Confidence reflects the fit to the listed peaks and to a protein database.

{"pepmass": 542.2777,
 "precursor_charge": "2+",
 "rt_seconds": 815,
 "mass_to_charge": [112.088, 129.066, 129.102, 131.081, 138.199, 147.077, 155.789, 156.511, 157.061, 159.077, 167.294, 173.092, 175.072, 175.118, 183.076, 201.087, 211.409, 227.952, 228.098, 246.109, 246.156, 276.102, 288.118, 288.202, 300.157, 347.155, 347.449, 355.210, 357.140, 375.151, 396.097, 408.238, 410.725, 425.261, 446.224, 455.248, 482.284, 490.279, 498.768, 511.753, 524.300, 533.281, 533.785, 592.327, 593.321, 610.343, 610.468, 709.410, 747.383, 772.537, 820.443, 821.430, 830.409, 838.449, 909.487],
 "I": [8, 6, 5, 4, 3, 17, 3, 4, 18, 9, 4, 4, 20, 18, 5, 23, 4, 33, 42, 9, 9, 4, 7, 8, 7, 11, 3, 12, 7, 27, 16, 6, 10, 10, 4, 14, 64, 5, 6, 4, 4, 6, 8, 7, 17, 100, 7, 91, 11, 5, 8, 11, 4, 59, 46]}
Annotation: y1 (175.118), y2 (288.202), y3 (425.261), y4 (482.284), y5 (610.343), y6 (709.410), y6(2+) (355.210), y7 (838.449), y8 (909.487), y8(2+) (455.248), y9(2+) (498.768), b2 (175.072), b3 (246.109), b4 (375.151), y3-NH3 (408.238), y5-NH3 (593.321), y7-H2O (820.443), y7-NH3 (821.430), y7-H2O(2+) (410.725), b2-H2O (157.061), b3-H2O (228.098), b4-H2O (357.140), b9-H2O(2+) (446.224), a2 (147.077), a4 (347.155), prec-H2O(2+) (533.281), int SA-CO (131.081), int SA (159.077), int AE-CO (173.092), int AE-H2O (183.076), int AE (201.087), int SAE (288.118), int AEV (300.157), imm(R-NH3) (112.088), prec-H2O(2+) M+1 (533.785)
Best hit: SSAEVQGHLR (prob. 90%)
PTMs: none | Backbone bonds with an ion: 9 of 9 | Organism: Heterocephalus glaber | Specificity: one end was not made by the enzyme | Stretches of unproven order: none

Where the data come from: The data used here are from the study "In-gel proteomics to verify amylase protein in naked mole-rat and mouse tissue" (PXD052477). Organisms in this study: Mus musculus and Heterocephalus glaber. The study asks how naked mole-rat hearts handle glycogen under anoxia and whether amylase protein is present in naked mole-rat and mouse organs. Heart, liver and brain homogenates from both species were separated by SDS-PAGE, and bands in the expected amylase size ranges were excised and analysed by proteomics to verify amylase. Recorded for this sample: extract: in-gel tryptic digest. Protein cleavage by trypsin. The measurements used Orbitrap Exploris 480 as the mass spectrometer and HCD for fragmentation.